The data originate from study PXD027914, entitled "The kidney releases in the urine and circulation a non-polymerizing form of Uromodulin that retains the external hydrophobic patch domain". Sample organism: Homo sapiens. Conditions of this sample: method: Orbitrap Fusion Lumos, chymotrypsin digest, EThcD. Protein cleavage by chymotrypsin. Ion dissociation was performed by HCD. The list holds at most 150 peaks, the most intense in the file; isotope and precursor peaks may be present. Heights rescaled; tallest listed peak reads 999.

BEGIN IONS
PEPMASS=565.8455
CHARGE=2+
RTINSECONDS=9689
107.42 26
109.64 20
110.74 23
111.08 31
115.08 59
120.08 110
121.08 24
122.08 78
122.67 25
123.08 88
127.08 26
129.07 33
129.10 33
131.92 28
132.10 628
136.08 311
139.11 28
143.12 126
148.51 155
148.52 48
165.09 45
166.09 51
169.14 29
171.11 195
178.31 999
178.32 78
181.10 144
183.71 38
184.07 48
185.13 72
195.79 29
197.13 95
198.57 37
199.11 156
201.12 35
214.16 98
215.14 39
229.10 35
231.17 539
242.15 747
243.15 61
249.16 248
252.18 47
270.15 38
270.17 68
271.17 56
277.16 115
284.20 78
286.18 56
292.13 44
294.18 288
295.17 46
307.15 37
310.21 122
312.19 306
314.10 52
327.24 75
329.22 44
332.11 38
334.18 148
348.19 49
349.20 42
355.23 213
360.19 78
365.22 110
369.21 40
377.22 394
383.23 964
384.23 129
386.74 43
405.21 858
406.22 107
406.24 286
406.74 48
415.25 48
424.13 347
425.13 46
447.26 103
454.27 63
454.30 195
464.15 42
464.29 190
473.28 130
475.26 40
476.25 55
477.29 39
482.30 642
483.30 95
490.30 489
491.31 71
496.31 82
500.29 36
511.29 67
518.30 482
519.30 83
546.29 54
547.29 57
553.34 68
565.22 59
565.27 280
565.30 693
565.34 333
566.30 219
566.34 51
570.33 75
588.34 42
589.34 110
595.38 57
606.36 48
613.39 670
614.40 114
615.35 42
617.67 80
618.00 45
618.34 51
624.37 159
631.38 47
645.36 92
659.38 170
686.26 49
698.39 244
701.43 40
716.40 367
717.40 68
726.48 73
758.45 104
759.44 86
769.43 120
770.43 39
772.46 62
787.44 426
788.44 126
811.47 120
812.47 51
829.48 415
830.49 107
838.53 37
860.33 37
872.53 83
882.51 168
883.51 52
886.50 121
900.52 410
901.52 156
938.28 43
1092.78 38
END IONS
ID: AGIYIPTLAVL
Estimated confidence: 0.99
Formula: C55H91N11O14
Mass error: +1.5 ppm
Share of listed intensity explained: 51%
Bond coverage: 9 of 10
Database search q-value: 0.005
Protein match: Lysosomal protective protein (CTSA, P10619)
Position in protein: 180-190
Taxon: Homo sapiens
Residues the ladder does not order: A1-G2
Explained peaks: b2 (129.07); y1 (132.10); imm(Y) (136.08); a3 (214.16); y2 (231.17); b3 (242.15); b3 isotope (243.15); y3-H2O (284.20); TLA internal (286.18); IPT-H2O internal (294.18); IPT internal (312.19); GIY internal (334.18); a4 (377.22); PTLA internal (383.23); PTLA internal isotope (384.23); b4 (405.21); b4 isotope (406.22); GIYI internal (447.26); YIPT internal (475.26); PTLAV internal (482.30); PTLAV internal isotope (483.30); a5 (490.30); a5 isotope (491.31); b5-H2O (500.29); b5 (518.30); b5 isotope (519.30); y6-H2O (595.38); y6 (613.39); y6 isotope (614.40); b6 (615.35); b7-H2O (698.39); b7 (716.40); b7 isotope (717.40); y7 (726.48); b8-H2O (811.47); b8-H2O isotope (812.47); b8 (829.48); b8 isotope (830.49); a9 (872.53); b9-H2O (882.51); b9-H2O isotope (883.51); b9 (900.52); b9 isotope (901.52)